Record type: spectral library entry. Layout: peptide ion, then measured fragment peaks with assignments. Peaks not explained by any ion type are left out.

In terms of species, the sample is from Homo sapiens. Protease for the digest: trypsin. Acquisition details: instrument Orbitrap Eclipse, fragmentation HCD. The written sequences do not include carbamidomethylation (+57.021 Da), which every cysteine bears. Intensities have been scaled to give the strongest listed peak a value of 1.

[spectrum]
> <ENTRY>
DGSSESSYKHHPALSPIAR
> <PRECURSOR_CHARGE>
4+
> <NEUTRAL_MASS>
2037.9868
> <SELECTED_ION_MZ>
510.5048
Ion m/z, rel. int., label
136.076, 0.10, Y immonium
141.102, 0.08, int PA-CO
145.060, 0.34, a(2)
169.097, 0.21, int PA
173.055, 0.35, b(2)
175.119, 0.19, y(1)
189.087, 0.15, int SE-CO
217.082, 0.15, int SE
228.651, 0.35, y(4)++
242.079, 0.07, b(3)-H2O
246.157, 0.26, y(2)
275.127, 0.11, int HH
282.181, 0.08, int PAL
359.241, 0.23, y(3)
369.217, 0.08, int PALS
412.756, 0.48, y(8)++
439.266, 0.09, y(4)-NH3
456.297, 0.71, y(4)
481.287, 0.07, y(9)++
521.959, 0.12, y(14)+++
543.329, 0.45, y(5)
549.816, 0.08, y(10)++
564.970, 0.13, y(15)+++
593.981, 0.50, y(16)+++
622.991, 0.36, y(17)+++
623.327, 0.52, y(17)+++ M+1
642.001, 0.19, y(18)+++
656.414, 0.49, y(6)
727.451, 0.32, y(7)
782.428, 0.20, y(14)++
824.504, 1.00, y(8)
961.560, 0.17, y(9)
Estimated confidence: very strong